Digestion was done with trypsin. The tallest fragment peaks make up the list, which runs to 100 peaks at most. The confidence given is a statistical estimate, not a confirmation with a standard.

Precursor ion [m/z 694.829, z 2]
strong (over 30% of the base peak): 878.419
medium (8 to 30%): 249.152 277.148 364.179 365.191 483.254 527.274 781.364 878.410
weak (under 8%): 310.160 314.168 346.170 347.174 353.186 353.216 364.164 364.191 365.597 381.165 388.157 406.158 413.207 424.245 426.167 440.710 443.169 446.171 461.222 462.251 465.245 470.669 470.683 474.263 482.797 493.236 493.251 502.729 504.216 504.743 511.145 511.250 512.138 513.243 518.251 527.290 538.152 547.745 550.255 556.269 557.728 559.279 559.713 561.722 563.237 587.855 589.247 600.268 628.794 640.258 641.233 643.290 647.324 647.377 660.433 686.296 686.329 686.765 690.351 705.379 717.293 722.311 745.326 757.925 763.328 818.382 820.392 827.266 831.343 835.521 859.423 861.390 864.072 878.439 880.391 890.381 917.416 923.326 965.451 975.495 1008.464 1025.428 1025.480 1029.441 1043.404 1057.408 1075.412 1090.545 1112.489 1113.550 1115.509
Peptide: LYSFPFC[+57.0215]IEGR 90%
Matched intensity: 38% | Bonds covered: 5 of 10 | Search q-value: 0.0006 | Precursor neutral mass: 1387.643 Da | Order taken from the database: L1-Y2, F6-C7, I8-R11
Fragment annotation:
b2 277.148
b3-H2O 346.170
b3 364.191
y4 474.263
a4 483.254
b4-H2O 493.236
b4 511.250
y8²⁺ 513.243
y9-H2O²⁺ 547.745
p-NH3²⁺ 686.329
y6 781.364
y7-NH3 861.390
y7 878.419
y8-NH3 1008.464
y8 1025.480